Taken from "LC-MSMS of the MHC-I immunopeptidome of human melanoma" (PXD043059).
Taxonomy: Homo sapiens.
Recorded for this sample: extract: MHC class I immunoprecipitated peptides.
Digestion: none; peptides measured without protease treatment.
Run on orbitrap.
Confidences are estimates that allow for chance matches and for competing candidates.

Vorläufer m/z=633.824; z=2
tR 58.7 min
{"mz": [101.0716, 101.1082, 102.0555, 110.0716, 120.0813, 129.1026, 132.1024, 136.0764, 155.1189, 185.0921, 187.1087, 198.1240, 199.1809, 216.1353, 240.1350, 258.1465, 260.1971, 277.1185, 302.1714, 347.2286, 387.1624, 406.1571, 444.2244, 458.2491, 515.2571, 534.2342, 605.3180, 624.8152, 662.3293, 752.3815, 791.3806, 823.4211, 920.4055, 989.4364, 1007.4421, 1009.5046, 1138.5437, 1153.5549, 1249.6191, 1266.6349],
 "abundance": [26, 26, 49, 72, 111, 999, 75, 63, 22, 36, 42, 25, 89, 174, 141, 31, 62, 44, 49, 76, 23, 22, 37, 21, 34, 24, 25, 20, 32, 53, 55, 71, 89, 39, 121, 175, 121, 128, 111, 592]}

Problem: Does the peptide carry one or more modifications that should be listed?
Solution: No, there is none to report.

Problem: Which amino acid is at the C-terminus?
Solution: Leucine or isoleucine (L/I).

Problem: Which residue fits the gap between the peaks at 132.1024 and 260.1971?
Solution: Delta = 128.0947; match: lysine (K) (residue mass 128.0950).

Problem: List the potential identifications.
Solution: KEWAFEESKI [secure]

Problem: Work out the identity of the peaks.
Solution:
precursor 1266.6349
y8 1009.5046
b2-H2O 240.1350
y9 1138.5437
b8 1007.4421
imm(F) 120.0813
b7 920.4055
y3 347.2286
y1 132.1024
y7 823.4211
y2 260.1971
b6 791.3806
y6 752.3815
imm(E) 102.0555
b8-H2O 989.4364
b3 444.2244
b4 515.2571
b5 662.3293
b2 258.1465
a1 101.1082
y5 605.3180
internal EWAF 534.2342
precursor-H2O(2+) 624.8152

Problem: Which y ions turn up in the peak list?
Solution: y1, y2, y3, y5, y6, y7, y8 and y9.